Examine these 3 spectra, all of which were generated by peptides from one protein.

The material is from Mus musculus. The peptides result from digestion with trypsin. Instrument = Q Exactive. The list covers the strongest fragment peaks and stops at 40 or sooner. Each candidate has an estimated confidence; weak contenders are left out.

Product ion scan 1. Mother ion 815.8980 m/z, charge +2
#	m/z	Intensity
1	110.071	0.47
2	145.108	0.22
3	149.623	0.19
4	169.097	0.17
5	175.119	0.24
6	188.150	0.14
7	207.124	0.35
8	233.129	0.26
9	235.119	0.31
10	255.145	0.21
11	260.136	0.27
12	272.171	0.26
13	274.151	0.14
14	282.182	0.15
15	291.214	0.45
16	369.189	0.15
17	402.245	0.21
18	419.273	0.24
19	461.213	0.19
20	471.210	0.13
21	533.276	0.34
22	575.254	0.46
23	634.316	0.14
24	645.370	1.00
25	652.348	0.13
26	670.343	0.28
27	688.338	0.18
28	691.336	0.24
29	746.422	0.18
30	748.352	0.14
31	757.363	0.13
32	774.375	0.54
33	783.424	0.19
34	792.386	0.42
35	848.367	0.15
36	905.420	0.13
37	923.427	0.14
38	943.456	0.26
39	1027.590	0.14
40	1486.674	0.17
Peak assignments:
175.12: y1 +R
272.17: y2 +P
670.34: y5 +HFN
783.42: y6 +L
943.46: y7 +C[+57.0215]
260.14: b1 +[+144.1021]-D
461.21: b3 +SN
575.25: b4 +N
688.34: b5 +L
848.37: b6 +C[+57.0215]
255.15: y2-NH3
369.19: y3-NH3
110.07: imm. H
145.11: cleaved tag
Leading candidate: [+144.1021]-DSNNLC[+57.0215]LHFNPR
ID confidence: very strong
Alternatives: nothing close

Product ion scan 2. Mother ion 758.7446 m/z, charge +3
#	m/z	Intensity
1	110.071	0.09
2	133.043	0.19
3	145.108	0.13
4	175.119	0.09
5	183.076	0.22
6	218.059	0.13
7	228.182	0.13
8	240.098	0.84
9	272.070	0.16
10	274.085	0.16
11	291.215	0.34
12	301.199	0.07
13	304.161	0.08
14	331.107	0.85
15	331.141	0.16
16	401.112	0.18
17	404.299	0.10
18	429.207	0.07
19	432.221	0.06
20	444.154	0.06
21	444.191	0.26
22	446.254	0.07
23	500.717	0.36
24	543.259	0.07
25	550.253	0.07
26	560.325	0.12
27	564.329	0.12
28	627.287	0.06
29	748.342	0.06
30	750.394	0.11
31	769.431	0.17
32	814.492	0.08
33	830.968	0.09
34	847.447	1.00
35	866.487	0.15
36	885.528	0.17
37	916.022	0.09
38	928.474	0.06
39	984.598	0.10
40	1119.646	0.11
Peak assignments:
291.22: y1 +K[+144.1021]
404.30: y2 +L
564.33: y3 +C[+57.0215]
750.39: y5 +GE
847.45: y6 +P
1119.65: y7 +K[+144.1021]
560.33: y7^2+
830.97: y12^2+
866.49: y13^2+ +A
916.02: y14^2+ +V
274.09: b2 +[+42.0106]-AC[+57.0215]
331.11: b3 +G
444.19: b4 +L
543.26: b5 +V
218.06: internal C[+57.0215]G
331.14: internal C[+57.0215]GL
429.21: internal SNLN
444.15: internal PGEC[+57.0215]
133.04: imm. C(cam)
145.11: cleaved tag
Leading candidate: [+42.0106]-AC[+57.0215]GLVASNLNLK[+144.1021]PGEC[+57.0215]LK[+144.1021]
ID confidence: very strong
Alternatives: nothing close

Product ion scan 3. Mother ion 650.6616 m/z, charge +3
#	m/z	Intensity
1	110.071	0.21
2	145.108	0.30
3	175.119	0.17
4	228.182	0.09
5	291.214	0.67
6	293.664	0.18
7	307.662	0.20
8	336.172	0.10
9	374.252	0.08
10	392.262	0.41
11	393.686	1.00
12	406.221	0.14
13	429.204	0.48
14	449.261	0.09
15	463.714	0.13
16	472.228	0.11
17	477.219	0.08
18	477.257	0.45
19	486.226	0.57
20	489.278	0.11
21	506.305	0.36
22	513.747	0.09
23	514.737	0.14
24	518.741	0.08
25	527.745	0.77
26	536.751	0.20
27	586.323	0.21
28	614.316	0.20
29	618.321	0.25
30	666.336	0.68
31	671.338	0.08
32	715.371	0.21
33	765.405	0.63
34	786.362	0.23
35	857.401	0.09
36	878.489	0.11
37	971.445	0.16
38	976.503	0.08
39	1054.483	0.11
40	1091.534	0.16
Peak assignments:
291.21: y1 +K[+144.1021]
392.26: y2 +T
506.31: y3 +N
666.34: y4 +C[+57.0215]
765.41: y5 +V
878.49: y6 +I
406.22: b2 +[+144.1021]-FN
477.26: b3 +A
614.32: b4 +H
307.66: b4^2+
671.34: b5 +G
336.17: b5^2+
786.36: b6 +D
393.69: b6^2+
857.40: b7 +A
429.20: b7^2+
971.45: b8 +N
486.23: b8^2+
536.75: b9^2+ +T
374.25: y2-H2O
489.28: y3-NH3
477.22: b8-H2O^2+
1054.48: b9-H2O
527.75: b9-H2O^2+
449.26: a3
586.32: a4
110.07: imm. H
145.11: cleaved tag
Leading candidate: [+144.1021]-FNAHGDANTIVC[+57.0215]NTK[+144.1021]
ID confidence: very strong
Alternatives: nothing close

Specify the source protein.
Galectin-1 (Lgals1, P16045).

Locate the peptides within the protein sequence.
ACGLVASNLNLKPGECLK (2-19), DSNNLCLHFNPR (38-49), FNAHGDANTIVCNTK (50-64).

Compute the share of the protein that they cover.
Covered residues: 45/135 (33%).